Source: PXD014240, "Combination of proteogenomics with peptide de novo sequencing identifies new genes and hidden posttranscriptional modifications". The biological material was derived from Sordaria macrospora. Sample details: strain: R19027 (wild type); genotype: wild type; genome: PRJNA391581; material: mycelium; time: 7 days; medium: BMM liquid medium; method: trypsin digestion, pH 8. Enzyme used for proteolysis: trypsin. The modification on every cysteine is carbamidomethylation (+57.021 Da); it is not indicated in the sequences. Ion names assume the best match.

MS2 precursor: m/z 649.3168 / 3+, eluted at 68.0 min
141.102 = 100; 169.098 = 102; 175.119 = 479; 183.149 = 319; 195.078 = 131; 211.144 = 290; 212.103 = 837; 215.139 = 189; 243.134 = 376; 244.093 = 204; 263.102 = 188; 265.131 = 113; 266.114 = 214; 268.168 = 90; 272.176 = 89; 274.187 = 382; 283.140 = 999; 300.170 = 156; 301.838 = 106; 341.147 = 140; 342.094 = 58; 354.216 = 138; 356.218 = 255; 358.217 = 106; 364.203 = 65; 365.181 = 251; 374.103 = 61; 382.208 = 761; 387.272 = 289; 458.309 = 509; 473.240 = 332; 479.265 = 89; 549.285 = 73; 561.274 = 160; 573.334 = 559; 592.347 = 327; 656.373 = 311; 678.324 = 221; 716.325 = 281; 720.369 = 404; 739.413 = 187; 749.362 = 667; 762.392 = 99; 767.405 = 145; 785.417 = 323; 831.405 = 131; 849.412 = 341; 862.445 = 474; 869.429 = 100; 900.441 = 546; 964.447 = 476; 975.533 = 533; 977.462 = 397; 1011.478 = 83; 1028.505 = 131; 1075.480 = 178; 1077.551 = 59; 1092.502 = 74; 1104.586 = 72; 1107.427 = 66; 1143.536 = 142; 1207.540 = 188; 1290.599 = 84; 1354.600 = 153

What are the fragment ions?
175.119 y1+, 274.187 y2+, 387.272 y3+, 458.309 y4+, 573.334 y5+, 720.369 y6+, 849.412 y7+, 964.447 y8+, 1092.502 y9+, 1207.540 y10+, 1354.600 y11+, 212.103 b2+, 283.140 b3+, 382.208 b4+, 479.265 b5+, 592.347 b6+, 739.413 b7+, 656.373 y6-CH4SO+, 785.417 y7-CH4SO+, 831.405 y7-H2O+, 900.441 y8-CH4SO+, 1028.505 y9-CH4SO+, 1075.480 y9-NH3+, 1290.599 y11-CH4SO+, 195.078 b2-NH3+, 265.131 b3-H2O+, 266.114 b3-NH3+, 364.203 b4-H2O+, 365.181 b4-NH3+, 354.216 a4+, 141.102 int(PA-CO), 169.098 int(PA), 183.149 int(PL-CO), 211.144 int(PL), 244.093 int(DQ), 263.102 int(FD), 268.168 int(PAV), 473.240 int(PLFD), 716.325 int(PLFDQD)

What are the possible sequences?
NPAVPLFDQDEM[Oxidation]DAIVR
Chance of being right: 99%

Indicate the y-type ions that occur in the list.
y1, y2, y3, y4, y5, y6, y7, y8, y9, y10 and y11.

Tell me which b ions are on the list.
b2, b3, b4, b5, b6 and b7.

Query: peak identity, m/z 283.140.
The ion observed at m/z 283.140 is b3+. It represents the first 3 residues (NPA), charge 1+.